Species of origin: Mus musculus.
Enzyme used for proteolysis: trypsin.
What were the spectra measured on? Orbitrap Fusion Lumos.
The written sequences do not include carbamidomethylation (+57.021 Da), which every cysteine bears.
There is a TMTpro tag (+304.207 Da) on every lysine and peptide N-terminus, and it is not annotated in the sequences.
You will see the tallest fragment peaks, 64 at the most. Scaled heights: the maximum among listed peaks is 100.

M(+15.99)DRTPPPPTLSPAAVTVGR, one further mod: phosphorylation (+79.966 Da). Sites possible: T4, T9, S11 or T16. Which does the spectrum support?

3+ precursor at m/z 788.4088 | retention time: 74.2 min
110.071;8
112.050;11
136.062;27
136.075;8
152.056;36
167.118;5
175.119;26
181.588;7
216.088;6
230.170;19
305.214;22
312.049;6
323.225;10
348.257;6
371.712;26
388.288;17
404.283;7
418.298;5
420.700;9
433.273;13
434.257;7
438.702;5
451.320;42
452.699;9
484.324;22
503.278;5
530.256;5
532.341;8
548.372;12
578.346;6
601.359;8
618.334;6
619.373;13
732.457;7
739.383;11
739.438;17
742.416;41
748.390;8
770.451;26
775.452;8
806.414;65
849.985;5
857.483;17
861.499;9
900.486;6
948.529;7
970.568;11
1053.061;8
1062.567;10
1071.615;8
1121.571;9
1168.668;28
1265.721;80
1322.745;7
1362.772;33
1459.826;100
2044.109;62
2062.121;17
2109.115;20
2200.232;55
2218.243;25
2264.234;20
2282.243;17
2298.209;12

The modification sits at T4, so the peptide is M(+15.99)DRT(+79.97)PPPPTLSPAAVTVGR. There is a fit between y13 at 1265.721, y14 at 1362.772 and y15 at 1459.826 and T4, and none between y13 at 1265.721, y14 at 1362.772 and y15 at 1459.826 and T9. Localization to T4 is in line with y13 at 1265.721, y14 at 1362.772 and y15 at 1459.826; localization to S11 is not. Checked against y13 at 1265.721, y14 at 1362.772 and y15 at 1459.826: T4 fits, no fit for T16.

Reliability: 99%
Fragment matches: y15 (1459.83); y13 (1265.72); b4-H3PO4 (806.41); y14 (1362.77); y12 (1168.67); y8 (770.45); y1 (175.12); whole tag (305.21); y9 (857.48); y10 (970.57); b4^2+ (452.70); y11 (1071.62); y17-H3PO4^2+ (849.99); b2-CH4SO (503.28)